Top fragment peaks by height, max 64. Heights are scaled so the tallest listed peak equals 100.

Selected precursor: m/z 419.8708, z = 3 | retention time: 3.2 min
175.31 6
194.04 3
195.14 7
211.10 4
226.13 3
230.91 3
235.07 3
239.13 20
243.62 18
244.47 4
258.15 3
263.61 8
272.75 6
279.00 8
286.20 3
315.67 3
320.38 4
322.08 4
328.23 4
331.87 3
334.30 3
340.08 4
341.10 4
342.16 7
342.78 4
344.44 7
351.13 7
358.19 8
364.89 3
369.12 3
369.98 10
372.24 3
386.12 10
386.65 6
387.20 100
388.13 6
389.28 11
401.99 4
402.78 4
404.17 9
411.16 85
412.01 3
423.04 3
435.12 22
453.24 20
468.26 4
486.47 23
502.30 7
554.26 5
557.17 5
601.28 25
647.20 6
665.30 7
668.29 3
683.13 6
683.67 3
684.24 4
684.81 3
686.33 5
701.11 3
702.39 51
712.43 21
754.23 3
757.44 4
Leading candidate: EHHPAEAPGGQK (near certain)
PTMs: none
Precursor error: +0.6 ppm
Share of listed intensity explained: 20%
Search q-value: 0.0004
Protein match: Calmodulin-regulated spectrin-associated protein 2 (Camsap2, Q8C1B1)
Order not shown by the fragments: E1-H3, G9-K12
Annotation:
389.28	y4
486.47	y5 +P
243.62	y5^2
279.00	y6^2 +A
686.33	y7 +E
757.44	y8 +A
404.17	b3 +EHH
435.12	b8^2
386.12	b3-H2O
239.13	a2

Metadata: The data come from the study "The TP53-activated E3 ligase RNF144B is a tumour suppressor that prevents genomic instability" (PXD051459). The sample was taken from Mus musculus. Conditions of this sample: material: oncogene-expressing (E1A, HRas G12V) mouse embryonic fibroblasts; genotype: control shRNA (Renilla); medium: DMEM with 10% FBS. Peptides were generated by digestion with trypsin. The measurements used Orbitrap Eclipse as the mass spectrometer and HCD for fragmentation. Fragment m/z values are accurate only to about 0.5.